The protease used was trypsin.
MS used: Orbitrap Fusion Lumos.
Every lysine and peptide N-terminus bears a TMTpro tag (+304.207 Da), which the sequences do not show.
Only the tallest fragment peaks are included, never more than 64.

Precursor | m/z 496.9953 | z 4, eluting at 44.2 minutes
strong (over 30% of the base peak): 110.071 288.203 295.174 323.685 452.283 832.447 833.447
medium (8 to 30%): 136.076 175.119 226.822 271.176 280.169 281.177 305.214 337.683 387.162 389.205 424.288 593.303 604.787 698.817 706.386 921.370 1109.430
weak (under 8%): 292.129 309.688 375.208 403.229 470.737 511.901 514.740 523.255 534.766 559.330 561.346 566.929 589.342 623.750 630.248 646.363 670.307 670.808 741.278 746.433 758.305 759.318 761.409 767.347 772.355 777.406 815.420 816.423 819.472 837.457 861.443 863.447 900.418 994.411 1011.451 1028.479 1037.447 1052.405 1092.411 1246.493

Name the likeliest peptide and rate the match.
FHGMYQQDDRDIR
Confidence: 99%

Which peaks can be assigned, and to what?
110.071 immonium H, 136.076 immonium Y, 175.119 y1, 271.176 y2-NH3, 280.169 y4++, 288.203 y2, 292.129 int. YQ, 295.174 b2++, 305.214 tag ion, 323.685 b3++, 337.683 y5++, 387.162 int. DDR, 389.205 b4++, 403.229 y3, 424.288 a1, 452.283 b1, 470.737 b5++, 511.901 y12+++, 514.740 y8-NH3++, 523.255 y8++, 534.766 b6++, 559.330 y4, 561.346 a2, 589.342 b2, 604.787 y9++, 646.363 b3, 670.307 y10++, 670.808 y10++ M+1, 698.817 y11++, 767.347 y12++, 772.355 y6-NH3, 777.406 b4, 900.418 y7-NH3, 1028.479 y8-NH3

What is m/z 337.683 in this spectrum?
m/z 337.683 = y5++; the last 5 residues (DRDIR), charge 2+.